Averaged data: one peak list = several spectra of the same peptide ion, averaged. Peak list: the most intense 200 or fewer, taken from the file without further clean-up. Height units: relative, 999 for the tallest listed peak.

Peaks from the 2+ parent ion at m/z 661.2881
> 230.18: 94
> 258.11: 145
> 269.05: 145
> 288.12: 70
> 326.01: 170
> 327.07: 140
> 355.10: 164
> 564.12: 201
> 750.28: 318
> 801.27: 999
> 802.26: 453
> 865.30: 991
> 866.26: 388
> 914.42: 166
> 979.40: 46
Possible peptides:
1. GDNGIDADEIM(ox)R (90%)
Monoisotopic mass: 1320.5616 Da
Cleavages seen: 3 of 11
Order not fixed by the main ion series: G1-I5, A7-D8, E9-R12
Labelled peaks: b3-H2O at 269.05, b4-H2O at 326.01, y4 at 564.12, y6 at 750.28, y7 at 865.30, y7 iso1 at 866.26

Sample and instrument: The sample material stems from Zea mays. Precursors were fragmented using HCD. Fragment tolerance: 0.5 m/z.